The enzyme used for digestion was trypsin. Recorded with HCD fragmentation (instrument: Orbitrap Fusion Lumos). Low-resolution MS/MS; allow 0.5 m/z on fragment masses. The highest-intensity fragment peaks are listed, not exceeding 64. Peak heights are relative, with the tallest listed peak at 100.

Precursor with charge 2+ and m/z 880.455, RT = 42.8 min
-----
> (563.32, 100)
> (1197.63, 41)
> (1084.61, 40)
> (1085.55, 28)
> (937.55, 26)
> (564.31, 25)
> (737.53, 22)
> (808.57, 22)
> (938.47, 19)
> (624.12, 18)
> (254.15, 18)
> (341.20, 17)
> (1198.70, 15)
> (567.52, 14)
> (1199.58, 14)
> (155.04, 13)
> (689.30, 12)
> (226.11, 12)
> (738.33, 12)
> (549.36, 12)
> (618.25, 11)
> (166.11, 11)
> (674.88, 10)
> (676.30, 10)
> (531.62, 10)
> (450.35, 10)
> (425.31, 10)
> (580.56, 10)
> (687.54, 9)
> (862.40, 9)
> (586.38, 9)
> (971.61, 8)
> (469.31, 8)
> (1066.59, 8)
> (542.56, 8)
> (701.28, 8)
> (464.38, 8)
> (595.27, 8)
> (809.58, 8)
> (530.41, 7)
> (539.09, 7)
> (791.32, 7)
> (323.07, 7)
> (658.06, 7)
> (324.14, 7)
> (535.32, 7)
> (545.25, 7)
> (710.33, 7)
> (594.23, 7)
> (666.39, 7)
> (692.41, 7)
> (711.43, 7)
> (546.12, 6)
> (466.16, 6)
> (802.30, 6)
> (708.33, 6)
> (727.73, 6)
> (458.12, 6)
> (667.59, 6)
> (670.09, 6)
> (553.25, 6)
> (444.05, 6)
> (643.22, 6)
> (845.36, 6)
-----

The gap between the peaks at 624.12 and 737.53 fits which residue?
Gap: 113.41 | Match: leucine or isoleucine (L/I) | Residue mass: 113.08

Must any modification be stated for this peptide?
The answer is no.

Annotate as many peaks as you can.
166.11 is y(1) | 466.16 is y(5) | 563.32 is y(6) | 676.30 is y(7) | 567.52 is b(6) | 624.12 is b(7) | 737.53 is b(8) | 808.57 is b(9) | 937.55 is b(10) | 469.31 is b(10) 2+ | 1084.61 is b(11) | 1197.63 is b(12) | 545.25 is y(6)-H2O | 450.35 is b(5)-H2O | 549.36 is b(6)-H2O | 1066.59 is b(11)-H2O | 564.31 is y(6) isotope | 809.58 is b(9) isotope | 938.47 is b(10) isotope | 1085.55 is b(11) isotope | 1198.70 is b(12) isotope

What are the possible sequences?
1. AHASTVGIAEFLPGVSGF (99%)

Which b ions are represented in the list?
b6, b7, b8, b9, b10, b11 and b12.

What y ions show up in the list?
y1, y5, y6 and y7.

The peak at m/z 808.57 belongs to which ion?
m/z 808.57: b(9), the first 9 residues (AHASTVGIA), charge 1+.